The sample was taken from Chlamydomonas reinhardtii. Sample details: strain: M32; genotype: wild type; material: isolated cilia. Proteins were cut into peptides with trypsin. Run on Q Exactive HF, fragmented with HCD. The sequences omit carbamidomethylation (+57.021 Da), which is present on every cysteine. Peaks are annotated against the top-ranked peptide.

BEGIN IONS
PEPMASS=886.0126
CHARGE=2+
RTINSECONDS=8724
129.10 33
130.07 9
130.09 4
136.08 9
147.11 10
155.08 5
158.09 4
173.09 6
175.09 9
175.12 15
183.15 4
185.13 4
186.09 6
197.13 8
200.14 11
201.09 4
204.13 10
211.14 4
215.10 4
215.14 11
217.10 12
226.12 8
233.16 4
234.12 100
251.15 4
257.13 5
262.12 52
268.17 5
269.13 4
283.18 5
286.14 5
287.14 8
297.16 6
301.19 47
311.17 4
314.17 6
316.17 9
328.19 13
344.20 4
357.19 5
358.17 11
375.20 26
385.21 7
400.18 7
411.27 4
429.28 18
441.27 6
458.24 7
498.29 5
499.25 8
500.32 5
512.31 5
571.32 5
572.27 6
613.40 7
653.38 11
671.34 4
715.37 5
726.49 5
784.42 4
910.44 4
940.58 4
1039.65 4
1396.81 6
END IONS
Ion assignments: y1 +K (147.11); y2 +G (204.13); y3 +P (301.19); y4 +K (429.28); y5 +A (500.32); y6 +L (613.40); y7 +I (726.49); y9 +DV (940.58); y10 +V (1039.65); y14 (1396.81); b2 +NF (262.12); b3 +I (375.20); y1-H2O (129.10); y1-NH3 (130.09); y3-H2O (283.18); y4-H2O (411.27); b3-H2O (357.19); b3-NH3 (358.17); b4-H2O (458.24); a2 (234.12); internal-PG (155.08); internal-AN-CO (158.09); internal-TA (173.09); internal-LA (185.13); internal-AN (186.09); internal-IT-H2O (197.13); internal-AK (200.14); internal-VD (215.10); internal-IT (215.14); internal-ANA (257.13); internal-TAN-H2O (269.13); internal-AVD (286.14); internal-TAN (287.14); internal-VDV (314.17); internal-DVI (328.19); internal-AVDV (385.21); internal-NAVD (400.18); internal-DVIL (441.27)
Possible sequences:
1. NFITANAVDVILAKPGK - 0.99
Calculated mass: 1770.0040 Da
Organism: Chlamydomonas reinhardtii
Measured neutral mass: 1770.011 Da